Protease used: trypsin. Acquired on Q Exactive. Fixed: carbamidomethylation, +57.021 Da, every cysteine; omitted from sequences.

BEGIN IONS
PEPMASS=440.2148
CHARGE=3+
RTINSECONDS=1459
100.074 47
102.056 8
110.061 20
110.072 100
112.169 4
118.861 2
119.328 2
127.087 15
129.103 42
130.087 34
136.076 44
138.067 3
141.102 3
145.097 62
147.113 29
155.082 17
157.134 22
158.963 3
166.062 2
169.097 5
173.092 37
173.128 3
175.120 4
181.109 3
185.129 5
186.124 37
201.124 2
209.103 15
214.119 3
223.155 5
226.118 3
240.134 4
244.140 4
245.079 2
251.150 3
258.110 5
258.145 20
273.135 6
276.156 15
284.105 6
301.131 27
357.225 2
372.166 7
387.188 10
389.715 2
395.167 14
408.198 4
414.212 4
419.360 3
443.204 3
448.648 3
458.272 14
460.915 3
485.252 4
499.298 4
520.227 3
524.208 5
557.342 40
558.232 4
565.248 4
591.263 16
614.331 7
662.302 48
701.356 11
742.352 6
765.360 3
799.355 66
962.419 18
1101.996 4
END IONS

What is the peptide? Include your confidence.
ATALYHAADEEK
Certainty: confident

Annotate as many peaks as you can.
immonium E 102.056; immonium H 110.072; y1-H2O 129.103; y1-NH3 130.087; immonium Y 136.076; a2 145.097; y1 147.113; b2-H2O 155.082; int AL-CO 157.134; b2 173.092; int HA-CO 181.109; int AL 185.129; int HA 209.103; b3-H2O 226.118; int DE 245.079; int AAD 258.110; y2-H2O 258.145; int YH-CO 273.135; y2 276.156; int YH 301.131; int YHA 372.166; y3-H2O 387.188; int HAAD 395.167; int LYH 414.212; int YHAA 443.204; int ALYH 485.252; y4 520.227; y5 591.263; y6 662.302; y7 799.355; y8 962.419

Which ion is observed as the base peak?
What appears at m/z 110.072 is immonium H, namely the immonium ion of histidine.

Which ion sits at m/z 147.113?
m/z 147.113 is identified as y1, representing the last residue (K), charge 1+.